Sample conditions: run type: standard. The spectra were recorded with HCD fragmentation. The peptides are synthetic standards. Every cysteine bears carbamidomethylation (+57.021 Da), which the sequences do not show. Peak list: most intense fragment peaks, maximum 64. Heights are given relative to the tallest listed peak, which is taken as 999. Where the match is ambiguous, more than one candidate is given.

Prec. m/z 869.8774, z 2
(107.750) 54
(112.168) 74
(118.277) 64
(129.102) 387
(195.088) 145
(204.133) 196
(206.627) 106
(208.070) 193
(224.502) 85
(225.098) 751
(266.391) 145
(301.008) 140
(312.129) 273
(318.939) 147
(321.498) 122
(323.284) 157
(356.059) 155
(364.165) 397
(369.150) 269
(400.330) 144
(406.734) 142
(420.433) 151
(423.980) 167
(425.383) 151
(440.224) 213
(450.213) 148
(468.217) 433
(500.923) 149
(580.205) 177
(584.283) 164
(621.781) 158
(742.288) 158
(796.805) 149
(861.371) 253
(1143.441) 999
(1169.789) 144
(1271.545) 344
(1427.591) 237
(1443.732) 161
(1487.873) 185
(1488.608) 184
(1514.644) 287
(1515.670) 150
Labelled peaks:
ion	m/z
y9	1143.44
b2	225.10
b5	468.22
y3	364.17
y1-H2O	129.10
y10	1271.55
y13	1514.64
b3	312.13
b4	369.15
precursor-NH3++	861.37
a5	440.22
y2	204.13
b5-H2O	450.21
Match: SHSGVKPYECTECGK
Estimated confidence: 99%
Modified residues: only the fixed ones
Calculated mass: 1737.7451 Da
Precursor mass error: -2.8 ppm
Matched intensity: 53%
Backbone bonds with an ion: 7 of 14
Precursor neutral mass: 1737.740 Da